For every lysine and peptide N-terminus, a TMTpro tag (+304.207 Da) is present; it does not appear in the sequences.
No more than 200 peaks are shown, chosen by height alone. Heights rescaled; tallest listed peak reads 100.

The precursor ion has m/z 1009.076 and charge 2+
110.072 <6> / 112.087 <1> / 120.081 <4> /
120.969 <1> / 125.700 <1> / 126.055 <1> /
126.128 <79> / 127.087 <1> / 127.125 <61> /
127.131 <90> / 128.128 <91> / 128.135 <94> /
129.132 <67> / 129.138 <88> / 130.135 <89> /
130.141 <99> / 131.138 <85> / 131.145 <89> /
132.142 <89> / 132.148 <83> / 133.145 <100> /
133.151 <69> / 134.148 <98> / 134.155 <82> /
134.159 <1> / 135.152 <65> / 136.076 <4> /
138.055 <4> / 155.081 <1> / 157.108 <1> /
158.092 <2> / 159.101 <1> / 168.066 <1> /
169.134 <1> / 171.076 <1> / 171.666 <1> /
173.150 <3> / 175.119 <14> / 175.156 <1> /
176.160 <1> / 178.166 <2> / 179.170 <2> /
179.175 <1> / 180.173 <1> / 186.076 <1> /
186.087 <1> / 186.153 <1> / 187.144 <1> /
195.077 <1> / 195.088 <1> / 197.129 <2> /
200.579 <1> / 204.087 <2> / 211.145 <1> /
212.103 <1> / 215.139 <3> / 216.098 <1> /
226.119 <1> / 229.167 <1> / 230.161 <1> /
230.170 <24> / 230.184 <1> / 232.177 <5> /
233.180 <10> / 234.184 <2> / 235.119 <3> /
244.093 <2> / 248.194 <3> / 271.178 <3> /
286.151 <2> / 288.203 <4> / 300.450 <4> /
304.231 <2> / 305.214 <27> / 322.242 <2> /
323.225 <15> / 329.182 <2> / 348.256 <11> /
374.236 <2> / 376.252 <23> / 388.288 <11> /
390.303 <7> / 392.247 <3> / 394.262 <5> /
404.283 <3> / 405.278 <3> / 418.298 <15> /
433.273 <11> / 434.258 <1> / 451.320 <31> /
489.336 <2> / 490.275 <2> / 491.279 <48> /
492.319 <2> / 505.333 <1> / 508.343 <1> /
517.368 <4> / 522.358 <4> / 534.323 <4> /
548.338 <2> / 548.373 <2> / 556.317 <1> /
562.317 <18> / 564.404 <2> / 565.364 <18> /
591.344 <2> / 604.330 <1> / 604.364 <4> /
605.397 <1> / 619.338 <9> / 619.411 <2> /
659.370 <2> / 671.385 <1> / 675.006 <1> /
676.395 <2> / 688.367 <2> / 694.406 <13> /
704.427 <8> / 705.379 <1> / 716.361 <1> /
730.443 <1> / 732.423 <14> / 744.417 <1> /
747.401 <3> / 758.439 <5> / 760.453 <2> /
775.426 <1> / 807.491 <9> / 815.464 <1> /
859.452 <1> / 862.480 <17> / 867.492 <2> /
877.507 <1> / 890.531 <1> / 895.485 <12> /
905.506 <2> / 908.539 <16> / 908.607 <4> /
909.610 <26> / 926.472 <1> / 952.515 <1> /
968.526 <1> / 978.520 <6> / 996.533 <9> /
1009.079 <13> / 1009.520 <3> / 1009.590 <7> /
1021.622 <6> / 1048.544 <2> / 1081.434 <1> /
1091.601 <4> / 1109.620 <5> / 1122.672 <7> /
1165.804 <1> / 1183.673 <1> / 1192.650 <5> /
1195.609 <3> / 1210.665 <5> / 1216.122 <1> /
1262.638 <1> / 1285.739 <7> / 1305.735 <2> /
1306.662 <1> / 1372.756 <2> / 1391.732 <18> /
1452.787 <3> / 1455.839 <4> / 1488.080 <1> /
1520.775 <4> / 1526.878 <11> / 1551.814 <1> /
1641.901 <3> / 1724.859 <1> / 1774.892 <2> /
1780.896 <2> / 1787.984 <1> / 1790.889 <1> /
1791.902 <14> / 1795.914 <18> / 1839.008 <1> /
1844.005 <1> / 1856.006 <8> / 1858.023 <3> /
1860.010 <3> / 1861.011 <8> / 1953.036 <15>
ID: ADAGIYTITLENK (confidence 0.99)
Modifications: only the fixed ones; Bond coverage: 12 of 12; Protein match: Titin (TTN, Q8WZ42); Residues: 15379-15391; Organism: Homo sapiens
Explained peaks:
126.128  reporter
127.125  reporter
127.131  reporter
128.128  reporter
128.135  reporter
129.132  reporter
129.138  reporter
130.135  reporter
130.141  reporter
131.138  reporter
131.145  reporter
132.142  reporter
132.148  reporter
133.145  reporter
133.151  reporter
134.148  reporter
134.155  reporter
134.159  reporter
135.152  reporter
136.076  imm Y
187.144  TI-28 internal
197.129  TI-18 internal
215.139  TI internal
216.098  EN-28 internal
244.093  EN internal
305.214  whole tag
348.256  a1
376.252  b1
451.320  y1
491.279  b2
534.323  a3
548.338  y2-17
562.317  b3
565.364  y2
591.344  a4
619.338  b4
676.395  y3-18
694.406  y3
704.427  a5
732.423  b5
807.491  y4
867.492  a6
890.531  y5-18
895.485  b6
908.539  y5
978.520  b7-18
996.533  b7
1009.079  parent^2
1021.622  y6
1091.601  b8-18
1109.620  b8
1122.672  y7
1192.650  b9-18
1210.665  b9
1285.739  y8
1305.735  b10-18
1452.787  b11
1455.839  y10
1526.878  y11
1641.901  y12

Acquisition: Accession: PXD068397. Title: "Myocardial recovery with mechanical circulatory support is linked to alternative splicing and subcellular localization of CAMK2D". The specimen is from Homo sapiens. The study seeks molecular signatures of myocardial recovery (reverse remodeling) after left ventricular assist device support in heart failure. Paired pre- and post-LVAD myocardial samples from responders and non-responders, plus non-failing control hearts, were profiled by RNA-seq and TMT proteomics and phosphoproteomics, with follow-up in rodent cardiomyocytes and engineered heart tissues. Proteins were digested with trypsin. The instrument in this experiment was Q Exactive HF-X. Multiply charged fragments may be listed at their singly charged m/z, since the data were charge-deconvoluted.